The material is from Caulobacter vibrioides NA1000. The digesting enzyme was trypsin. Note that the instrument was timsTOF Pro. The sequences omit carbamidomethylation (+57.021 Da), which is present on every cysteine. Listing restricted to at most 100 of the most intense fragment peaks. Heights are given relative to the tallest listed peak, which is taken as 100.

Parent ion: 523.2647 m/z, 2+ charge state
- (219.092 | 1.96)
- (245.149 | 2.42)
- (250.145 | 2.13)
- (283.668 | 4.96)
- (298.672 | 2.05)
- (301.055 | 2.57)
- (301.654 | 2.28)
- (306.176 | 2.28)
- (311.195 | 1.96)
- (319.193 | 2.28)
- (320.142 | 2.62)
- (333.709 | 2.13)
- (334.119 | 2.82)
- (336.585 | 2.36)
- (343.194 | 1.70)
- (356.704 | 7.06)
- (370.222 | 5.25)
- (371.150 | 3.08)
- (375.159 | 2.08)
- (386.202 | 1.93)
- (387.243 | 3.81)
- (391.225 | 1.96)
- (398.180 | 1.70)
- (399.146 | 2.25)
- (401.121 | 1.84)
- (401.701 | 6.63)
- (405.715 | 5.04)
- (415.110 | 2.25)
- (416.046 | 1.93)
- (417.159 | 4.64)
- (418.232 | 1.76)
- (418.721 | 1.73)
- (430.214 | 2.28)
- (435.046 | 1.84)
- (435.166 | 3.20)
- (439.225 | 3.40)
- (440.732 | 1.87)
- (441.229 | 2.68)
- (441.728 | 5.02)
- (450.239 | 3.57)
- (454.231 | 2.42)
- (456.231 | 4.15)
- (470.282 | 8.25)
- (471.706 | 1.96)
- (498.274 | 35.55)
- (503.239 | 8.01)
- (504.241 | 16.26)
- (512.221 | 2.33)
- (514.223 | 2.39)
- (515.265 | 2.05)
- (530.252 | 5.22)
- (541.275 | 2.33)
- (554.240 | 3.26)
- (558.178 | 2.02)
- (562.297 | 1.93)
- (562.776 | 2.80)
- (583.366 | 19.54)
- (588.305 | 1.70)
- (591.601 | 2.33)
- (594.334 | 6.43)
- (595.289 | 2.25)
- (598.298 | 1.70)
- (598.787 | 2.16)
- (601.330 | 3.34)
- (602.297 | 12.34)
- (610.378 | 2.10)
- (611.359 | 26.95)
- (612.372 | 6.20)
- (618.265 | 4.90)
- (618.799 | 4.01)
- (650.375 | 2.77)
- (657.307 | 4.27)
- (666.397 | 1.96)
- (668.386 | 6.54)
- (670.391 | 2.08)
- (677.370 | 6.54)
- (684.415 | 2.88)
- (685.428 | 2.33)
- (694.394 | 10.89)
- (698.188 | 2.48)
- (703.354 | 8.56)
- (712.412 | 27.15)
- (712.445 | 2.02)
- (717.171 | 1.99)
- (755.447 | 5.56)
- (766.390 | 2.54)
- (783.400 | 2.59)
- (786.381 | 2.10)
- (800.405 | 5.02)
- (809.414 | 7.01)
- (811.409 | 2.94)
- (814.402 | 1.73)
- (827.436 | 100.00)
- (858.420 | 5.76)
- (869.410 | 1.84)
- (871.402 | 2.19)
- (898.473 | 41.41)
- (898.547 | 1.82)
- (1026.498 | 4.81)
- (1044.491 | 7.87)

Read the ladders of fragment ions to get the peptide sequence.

Precursor m/z 523.2647, charge 2+, neutral mass 1044.515 Da.

With a proton (1.007) as the starting point, the b ladder from the N-terminus reads:
b? 370.222: +369.215 = a stretch of undetermined residues
b? 498.274: +128.052 = Q
b? 611.359: +113.085 = L/I
b? 712.412: +101.053 = T
b? 827.436: +115.024 = D
b? 898.473: +71.037 = A
Subtract the last b ion from the whole peptide (MH+, less water): 129.04 = E

Putting the steps together: [gap 369.215]QLTDAE. This is not a full sequence. L stands for leucine or isoleucine, which have the same mass.

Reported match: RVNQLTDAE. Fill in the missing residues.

Gap 369.215 -> RVN (369.212)
Peptide mass: 1044.520 Da (calculated).

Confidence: firm
Peak assignments: y3 at 334.119, int QLT at 343.194, b6(2+) at 356.704, b3 at 370.222, b7-17(2+) at 405.715, y4-18 at 417.159, y4 at 435.166, b8-18(2+) at 440.732, b8-17(2+) at 441.229, a4 at 470.282, b4 at 498.274, y5-18 at 530.252, a5 at 583.366, b5-17 at 594.334, b5 at 611.359, a6 at 684.415, b6-18 at 694.394, b6 at 712.412, b7-18 at 809.414, b7 at 827.436, y8-18 at 871.402, b8 at 898.473